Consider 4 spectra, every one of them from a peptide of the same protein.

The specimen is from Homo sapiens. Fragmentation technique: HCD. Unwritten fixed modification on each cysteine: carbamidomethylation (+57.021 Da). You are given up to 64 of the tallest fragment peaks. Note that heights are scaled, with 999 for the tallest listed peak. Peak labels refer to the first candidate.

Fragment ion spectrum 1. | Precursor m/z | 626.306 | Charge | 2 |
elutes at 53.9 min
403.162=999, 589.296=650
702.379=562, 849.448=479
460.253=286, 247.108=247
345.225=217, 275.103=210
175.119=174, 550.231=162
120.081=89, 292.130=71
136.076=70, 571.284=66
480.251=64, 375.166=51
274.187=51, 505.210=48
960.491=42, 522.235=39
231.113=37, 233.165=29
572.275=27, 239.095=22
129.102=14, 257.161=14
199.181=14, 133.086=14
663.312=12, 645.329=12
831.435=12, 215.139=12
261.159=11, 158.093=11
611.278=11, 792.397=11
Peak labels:
imm. F: 120.081
imm. Y: 136.076
y1-NH3+: 158.093
y1+: 175.119
FL-CO internal: 233.165
a2+: 247.108
y2-NH3+: 257.161
FL internal: 261.159
y2+: 274.187
b2+: 275.103
YQ internal: 292.130
y3+: 345.225
a3+: 375.166
b3+: 403.162
y4+: 460.253
y8-H2O++: 480.251
a4+: 522.235
b4+: 550.231
y5-H2O+: 571.284
y5+: 589.296
b5+: 663.312
y6+: 702.379
y7-H2O+: 831.435
y7+: 849.448
Candidate: [Gln->pyro-Glu]-QYQFLEDAVR
ID confidence: 0.99
Close rivals: nothing close

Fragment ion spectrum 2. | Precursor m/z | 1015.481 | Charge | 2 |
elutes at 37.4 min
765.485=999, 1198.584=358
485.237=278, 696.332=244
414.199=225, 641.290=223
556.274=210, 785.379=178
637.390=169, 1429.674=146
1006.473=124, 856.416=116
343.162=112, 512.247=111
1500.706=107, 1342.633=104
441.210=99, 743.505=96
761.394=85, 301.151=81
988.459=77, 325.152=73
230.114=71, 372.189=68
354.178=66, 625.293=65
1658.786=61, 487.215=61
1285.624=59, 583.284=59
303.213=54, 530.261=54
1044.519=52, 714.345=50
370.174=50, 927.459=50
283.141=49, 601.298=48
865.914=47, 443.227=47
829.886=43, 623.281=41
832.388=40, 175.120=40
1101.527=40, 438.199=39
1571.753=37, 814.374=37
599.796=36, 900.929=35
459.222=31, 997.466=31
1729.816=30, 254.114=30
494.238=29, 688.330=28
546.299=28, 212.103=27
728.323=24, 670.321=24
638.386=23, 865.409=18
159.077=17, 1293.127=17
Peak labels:
b2+: 159.077
y1+: 175.120
b3-H2O+: 212.103
b3+: 230.114
b4-H2O+: 283.141
b4+: 301.151
y2+: 303.213
b5-H2O+: 354.178
b5+: 372.189
PGPGE internal: 438.199
b6-H2O+: 441.210
b6+: 459.222
b7-H2O+: 512.247
b7+: 530.261
y5+: 546.299
b8-H2O+: 583.284
y13++: 599.796
b8+: 601.298
b9-H2O+: 670.321
b9+: 688.330
y8+: 761.394
b11-H2O+: 814.374
y19++: 829.886
b11+: 832.388
y20-H2O++: 856.416
y20++: 865.409
y21++: 900.929
y22-H2O++: 927.459
p-H2O++: 1006.473
y11+: 1044.519
y12+: 1101.527
y13+: 1198.584
y14+: 1285.624
y15+: 1342.633
y16+: 1429.674
y17+: 1500.706
y18+: 1571.753
y19+: 1658.786
y20+: 1729.816
Candidate: SAAAASAASGSPGPGEGSAGGEKR
ID confidence: 0.99
Close rivals: nothing close

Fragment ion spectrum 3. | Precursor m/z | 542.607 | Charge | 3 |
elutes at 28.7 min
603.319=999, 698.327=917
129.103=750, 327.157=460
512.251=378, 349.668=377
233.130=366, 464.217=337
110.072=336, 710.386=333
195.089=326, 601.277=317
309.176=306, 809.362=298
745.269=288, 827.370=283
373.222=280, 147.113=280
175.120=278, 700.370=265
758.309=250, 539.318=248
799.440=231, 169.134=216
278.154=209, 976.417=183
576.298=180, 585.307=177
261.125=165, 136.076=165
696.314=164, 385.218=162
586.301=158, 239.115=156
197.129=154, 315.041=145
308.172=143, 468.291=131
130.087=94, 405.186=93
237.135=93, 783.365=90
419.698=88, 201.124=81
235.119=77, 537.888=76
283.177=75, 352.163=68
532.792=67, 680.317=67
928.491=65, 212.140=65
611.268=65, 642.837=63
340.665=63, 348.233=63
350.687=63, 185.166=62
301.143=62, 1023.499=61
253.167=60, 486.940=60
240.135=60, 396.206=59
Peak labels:
imm. H: 110.072
y1-H2O+: 129.103
y1-NH3+: 130.087
y1+: 147.113
PV-CO internal: 169.134
HG internal: 195.089
PV internal: 197.129
b2-CH4SO+: 212.140
PH internal: 235.119
y2-NH3+: 261.125
y2+: 278.154
y5++: 301.143
y6-H2O++: 340.665
y6++: 349.668
b6++: 350.687
y7-H2O++: 405.186
y4+: 464.217
y9++: 512.251
b5-CH4SO+: 539.318
b5-H2O+: 585.307
y5+: 601.277
b5+: 603.319
y6-H2O+: 680.317
y6+: 698.327
b6+: 700.370
b7+: 799.440
y7-H2O+: 809.362
y7+: 827.370
b8+: 928.491
y9+: 1023.499
Candidate: KM[Oxidation]IVDPVEPHGEMK
ID confidence: 0.99
Close rivals: nothing close

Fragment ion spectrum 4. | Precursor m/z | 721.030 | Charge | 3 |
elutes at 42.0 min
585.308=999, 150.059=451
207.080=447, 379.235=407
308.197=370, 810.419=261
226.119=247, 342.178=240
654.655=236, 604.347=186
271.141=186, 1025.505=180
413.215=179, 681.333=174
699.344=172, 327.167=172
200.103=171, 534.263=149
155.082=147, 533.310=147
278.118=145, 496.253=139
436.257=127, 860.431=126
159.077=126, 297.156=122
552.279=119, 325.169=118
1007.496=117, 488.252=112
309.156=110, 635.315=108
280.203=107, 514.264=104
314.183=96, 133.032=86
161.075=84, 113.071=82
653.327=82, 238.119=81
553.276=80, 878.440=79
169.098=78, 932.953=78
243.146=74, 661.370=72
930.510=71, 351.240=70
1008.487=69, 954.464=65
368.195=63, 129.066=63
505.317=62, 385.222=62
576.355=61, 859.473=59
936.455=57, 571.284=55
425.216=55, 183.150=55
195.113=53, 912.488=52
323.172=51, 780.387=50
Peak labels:
b2+: 129.066
y1+: 150.059
PG internal: 155.082
TG internal: 159.077
AP internal: 169.098
PP internal: 195.113
b3+: 200.103
y2+: 207.080
QP internal: 226.119
a4+: 243.146
b4+: 271.141
y3+: 278.118
APAG internal: 297.156
PPL internal: 308.197
a5+: 314.183
PGAP internal: 323.172
PGTA internal: 327.167
b5+: 342.178
APPL internal: 379.235
a6+: 385.222
b6+: 413.215
PPLAG internal: 436.257
y5+: 488.252
b7-H2O+: 496.253
b7+: 514.264
PGAPPL internal: 533.310
b8-H2O+: 553.276
b8+: 571.284
y6+: 585.308
b9-H2O+: 681.333
b9+: 699.344
y9+: 810.419
b12-H2O+: 936.455
b12+: 954.464
b13-H2O+: 1007.496
b13+: 1025.505
Candidate: GAAAAATGQPGTAPAGTPGAPPLAGM
ID confidence: 0.99
Close rivals: nothing close

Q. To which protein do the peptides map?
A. Transcription intermediary factor 1-beta (TRIM28, Q13263).

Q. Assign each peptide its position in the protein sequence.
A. SAAAASAASGSPGPGEGSAGGEKR (9-32), QYQFLEDAVR (241-250), KMIVDPVEPHGEMK (377-390), GAAAAATGQPGTAPAGTPGAPPLAGM (525-550).

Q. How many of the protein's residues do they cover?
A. Residue count: 74 covered of 835 total (9%).